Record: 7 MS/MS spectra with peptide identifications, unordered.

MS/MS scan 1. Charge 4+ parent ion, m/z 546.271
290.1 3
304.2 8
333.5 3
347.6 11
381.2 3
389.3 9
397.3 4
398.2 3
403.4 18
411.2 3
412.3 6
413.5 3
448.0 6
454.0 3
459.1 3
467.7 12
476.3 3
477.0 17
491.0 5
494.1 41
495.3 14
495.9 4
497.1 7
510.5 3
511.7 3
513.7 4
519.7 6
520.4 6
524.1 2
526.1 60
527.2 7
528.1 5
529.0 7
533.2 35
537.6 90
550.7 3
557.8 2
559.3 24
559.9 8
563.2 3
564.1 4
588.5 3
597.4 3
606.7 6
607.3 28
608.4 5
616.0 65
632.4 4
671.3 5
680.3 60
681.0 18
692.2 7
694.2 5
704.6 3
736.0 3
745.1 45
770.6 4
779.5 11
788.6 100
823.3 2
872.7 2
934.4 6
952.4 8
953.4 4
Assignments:
  347.6 b6^2+
  381.2 b3
  403.4 b7-H2O^2+
  467.7 b8-H2O^2+
  477.0 b8^2+
  526.1 y13^3+
  533.2 b9^2+
  559.3 y9^2+
  607.3 b5
  608.4 b5 13C
  616.0 y10^2+
  680.3 y11^2+
  694.2 b6
  745.1 y12^2+
  779.5 y13-H2O^2+
  788.6 y13^2+
  823.3 b7
  952.4 b8
  953.4 b8 13C
Best hit: NHEILSEEIQERDEEALK
Probability: 99%
Modifications: none; Formula: C91H148N26O36; Share of listed intensity explained: 60%; Source protein: Nucleosome assembly protein 1;2 (NAP1;2, Q53WK4); Location: 141-158; Stretches of unproven order: N1-E3, Q10-K18

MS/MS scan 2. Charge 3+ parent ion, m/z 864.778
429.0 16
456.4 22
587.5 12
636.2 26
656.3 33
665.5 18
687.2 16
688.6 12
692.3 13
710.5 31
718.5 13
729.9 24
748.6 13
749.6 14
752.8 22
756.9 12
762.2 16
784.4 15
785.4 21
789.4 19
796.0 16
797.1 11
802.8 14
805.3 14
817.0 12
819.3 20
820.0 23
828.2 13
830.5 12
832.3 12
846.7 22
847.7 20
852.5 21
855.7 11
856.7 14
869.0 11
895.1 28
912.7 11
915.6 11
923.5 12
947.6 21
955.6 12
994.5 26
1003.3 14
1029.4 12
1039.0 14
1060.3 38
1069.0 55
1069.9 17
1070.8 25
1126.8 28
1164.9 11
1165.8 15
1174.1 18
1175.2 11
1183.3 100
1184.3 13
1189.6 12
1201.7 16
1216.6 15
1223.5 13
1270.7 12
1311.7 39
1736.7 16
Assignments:
  429.0 y8^2+
  456.4 y4
  587.5 y5
  656.3 y12-H2O^2+
  665.5 y12^2+
  718.5 b8
  762.2 b15^2+
  789.4 y14^2+
  805.3 b9
  819.3 b16^2+
  856.7 y8
  869.0 b17^2+
  955.6 y9
  1060.3 b21-H2O^2+
  1069.0 b21^2+
  1070.8 y10
  1174.1 b23^2+
  1201.7 y11
  1223.5 b24^2+ or y24-H2O^2+
  1736.7 b17
Best hit: KEFAGAGGSPLTFQMDVPATMPIVK
Probability: 99%
Modifications: none; Formula: C117H186N28O34S2; Share of listed intensity explained: 33%; Source protein: Probable aldehyde oxidase 2 (Os03g0790900, Q852M1); Location: 1312-1336; Stretches of unproven order: K1-G8, P10-L11, T12-F13, P18-T20, P22-I23, V24-K25

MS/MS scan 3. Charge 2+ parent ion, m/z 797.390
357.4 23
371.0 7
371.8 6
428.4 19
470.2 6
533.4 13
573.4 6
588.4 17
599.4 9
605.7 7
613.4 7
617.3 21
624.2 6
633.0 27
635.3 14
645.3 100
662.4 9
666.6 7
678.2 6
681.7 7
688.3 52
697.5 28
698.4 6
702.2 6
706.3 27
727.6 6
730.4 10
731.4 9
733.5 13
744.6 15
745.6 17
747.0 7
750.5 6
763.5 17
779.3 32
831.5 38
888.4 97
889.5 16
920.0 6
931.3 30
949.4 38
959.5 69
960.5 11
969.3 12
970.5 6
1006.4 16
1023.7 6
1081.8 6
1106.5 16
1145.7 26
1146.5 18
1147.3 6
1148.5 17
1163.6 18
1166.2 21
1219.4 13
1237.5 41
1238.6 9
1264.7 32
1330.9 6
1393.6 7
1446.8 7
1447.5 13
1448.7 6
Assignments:
  357.4 y3
  428.4 y4
  470.2 b5-H2O
  588.4 y5
  617.3 b6-H2O
  633.0 y12^2+
  635.3 b6
  645.3 y6
  688.3 b7-H2O or y13-H2O^2+
  697.5 y13^2+
  706.3 b7
  763.5 b8
  831.5 y7
  888.4 y8
  889.5 y8 13C
  931.3 b9-H2O
  949.4 b9
  959.5 y9
  960.5 y9 13C
  1006.4 b10
  1106.5 y10
  1148.5 b11-H2O
  1163.6 y11
  1219.4 b12-H2O
  1237.5 b12
  1238.6 b12 13C
  1264.7 y12
  1393.6 y13
  1447.5 b14
  1448.7 b14 13C
Best hit: SLETGFAGWGC(cam)APIK
Probability: 99%
Modifications: carbamidomethylation on C11; Formula: C72H108N18O21S; Share of listed intensity explained: 71%; Source protein: Carbamoyl phosphate synthase arginine-specific large chain, chloroplastic (CARB, B9EXM2); Location: 471-485; Stretches of unproven order: S1-L2, P13-I14

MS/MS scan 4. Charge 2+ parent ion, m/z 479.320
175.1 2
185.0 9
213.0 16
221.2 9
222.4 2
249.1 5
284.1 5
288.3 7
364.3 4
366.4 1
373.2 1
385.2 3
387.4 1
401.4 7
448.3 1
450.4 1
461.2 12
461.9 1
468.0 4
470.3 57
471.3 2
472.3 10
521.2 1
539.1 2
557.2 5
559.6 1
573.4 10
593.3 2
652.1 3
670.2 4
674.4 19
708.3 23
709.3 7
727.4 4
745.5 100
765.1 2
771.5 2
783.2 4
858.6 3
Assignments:
  185.0 a2
  213.0 b2
  284.1 b3
  288.3 y2
  364.3 y7-H2O^2+
  385.2 b4
  401.4 y3
  470.3 parent-H2O^2+
  472.3 y4
  557.2 b6
  573.4 y5
  674.4 y6
  727.4 y7-H2O
  745.5 y7
  858.6 y8
Best hit: VLATTALLR
Probability: 99%
Modifications: none; Formula: C43H80N12O12; Share of listed intensity explained: 73%; Stretches of unproven order: L8-R9

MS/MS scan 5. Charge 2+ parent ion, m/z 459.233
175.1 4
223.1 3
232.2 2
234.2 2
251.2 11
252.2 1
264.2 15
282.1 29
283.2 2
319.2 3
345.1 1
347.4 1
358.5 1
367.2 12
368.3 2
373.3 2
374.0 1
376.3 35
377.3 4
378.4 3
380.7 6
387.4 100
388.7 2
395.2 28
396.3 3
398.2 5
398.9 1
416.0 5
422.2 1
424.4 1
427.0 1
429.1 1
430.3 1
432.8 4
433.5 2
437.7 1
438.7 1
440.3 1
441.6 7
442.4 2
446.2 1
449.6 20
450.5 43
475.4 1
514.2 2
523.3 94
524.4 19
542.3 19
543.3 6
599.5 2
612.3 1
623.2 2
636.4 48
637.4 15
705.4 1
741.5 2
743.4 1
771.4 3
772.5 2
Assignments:
  175.1 y1
  264.2 b3-H2O
  282.1 b3
  319.2 y3
  367.2 a4
  376.3 y4
  387.4 y7^2+
  395.2 b4
  396.3 b4 13C
  450.5 parent-H2O^2+
  523.3 y5
  524.4 y5 13C
  542.3 b5
  543.3 b5 13C
  636.4 y6
  637.4 y6 13C
Best hit: SGHLFGSGR
Probability: 99%
Modifications: none; Formula: C39H60N14O12; Share of listed intensity explained: 79%; Source protein: Eukaryotic translation initiation factor 4G (Os07g0555200, B9FXV5); Location: 1092-1100; Stretches of unproven order: S1-G2, S7-G8

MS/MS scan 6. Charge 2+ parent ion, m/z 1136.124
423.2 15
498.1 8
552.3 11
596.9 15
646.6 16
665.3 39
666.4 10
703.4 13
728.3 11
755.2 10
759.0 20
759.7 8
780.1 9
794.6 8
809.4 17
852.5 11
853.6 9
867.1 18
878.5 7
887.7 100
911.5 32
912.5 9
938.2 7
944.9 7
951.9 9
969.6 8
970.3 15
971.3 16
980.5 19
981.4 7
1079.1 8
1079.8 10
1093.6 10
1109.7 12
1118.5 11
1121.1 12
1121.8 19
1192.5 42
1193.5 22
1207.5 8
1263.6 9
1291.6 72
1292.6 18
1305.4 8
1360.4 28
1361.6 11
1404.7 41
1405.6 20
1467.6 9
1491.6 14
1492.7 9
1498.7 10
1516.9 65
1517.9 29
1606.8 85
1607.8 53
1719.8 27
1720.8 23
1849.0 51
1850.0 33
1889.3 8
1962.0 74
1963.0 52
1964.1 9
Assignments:
  423.2 y3
  498.1 b5
  552.3 y4
  596.9 b12^2+
  646.6 b13^2+
  665.3 y5
  666.4 y5 13C
  755.2 b8
  759.0 y13^2+
  780.1 y6
  867.1 y7
  878.5 y16-H2O^2+
  887.7 y16^2+
  911.5 b9
  912.5 b9 13C
  944.9 y17^2+
  980.5 y8
  981.4 y8 13C
  1121.8 b11
  1192.5 b12
  1193.5 b12 13C
  1263.6 y11
  1291.6 b13
  1292.6 b13 13C
  1360.4 y12
  1361.6 y12 13C
  1404.7 b14
  1405.6 b14 13C
  1491.6 b15
  1492.7 b15 13C
  1498.7 y13-H2O
  1516.9 y13
  1517.9 y13 13C
  1606.8 b16
  1607.8 b16 13C
  1719.8 b17
  1720.8 b17 13C
  1849.0 b18
  1850.0 b18 13C
  1962.0 b19
  1963.0 b19 13C
Best hit: VALVDAADRPLAVLSDIEIYK
Probability: 99%
Modifications: none; Formula: C103H171N25O32; Share of listed intensity explained: 83%; Stretches of unproven order: V1-V4, A6-D8, Y20-K21

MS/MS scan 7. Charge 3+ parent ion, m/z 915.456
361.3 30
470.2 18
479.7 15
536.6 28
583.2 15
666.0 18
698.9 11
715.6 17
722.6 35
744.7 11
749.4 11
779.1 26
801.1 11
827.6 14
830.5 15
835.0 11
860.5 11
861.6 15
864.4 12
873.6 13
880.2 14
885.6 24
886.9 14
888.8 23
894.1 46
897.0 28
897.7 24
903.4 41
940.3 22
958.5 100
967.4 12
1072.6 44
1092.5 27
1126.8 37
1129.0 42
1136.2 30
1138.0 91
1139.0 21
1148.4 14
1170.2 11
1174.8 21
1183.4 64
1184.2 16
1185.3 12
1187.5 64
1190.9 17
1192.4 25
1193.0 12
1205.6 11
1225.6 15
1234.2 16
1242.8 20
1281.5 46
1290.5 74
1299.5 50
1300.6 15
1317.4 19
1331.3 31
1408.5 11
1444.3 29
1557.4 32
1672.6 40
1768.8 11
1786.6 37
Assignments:
  361.3 y3
  470.2 b4
  479.7 y9^2+ or b8^2+
  536.6 y10^2+
  722.6 b12^2+
  779.1 b13^2+
  894.1 y16^2+ or b15^2+
  940.3 b8-H2O or y9-H2O
  958.5 y9
  967.4 y17^2+
  1072.6 y10
  1092.5 b19^2+
  1126.8 b20-H2O^2+
  1129.0 y20-H2O^2+
  1136.2 b20^2+
  1138.0 y20^2+
  1183.4 b21-H2O^2+
  1187.5 y11
  1192.4 b21^2+
  1234.2 b22-H2O^2+
  1290.5 b23-H2O^2+
  1299.5 b23^2+
  1331.3 b11
  1557.4 b13
  1672.6 b14
  1768.8 y16-H2O or b15-H2O
  1786.6 b15 or y16
Best hit: QIDLPEDFPFEIIDNPGDQSITLK
Probability: 90%
Modifications: none; Formula: C124H190N28O42; Share of listed intensity explained: 62%; Source protein: Mitochondrial glycoprotein-like (Os06g0326500, A0A0P0WW77); Location: 105-128; Stretches of unproven order: Q1-L4, P5-D7, F8-E11, P16-Q19, T22-L23

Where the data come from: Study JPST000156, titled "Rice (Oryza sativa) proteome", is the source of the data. Sample origin: Oryza sativa. Tryptic digests of cultured rice cell proteins, optionally fractionated by SCX or IEF; nanoLC-MS/MS on an LTQ Orbitrap hybrid ion trap-orbitrap. enzyme=trypsin. Instrument | LTQ Orbitrap. Fragment tolerance: 0.5 m/z.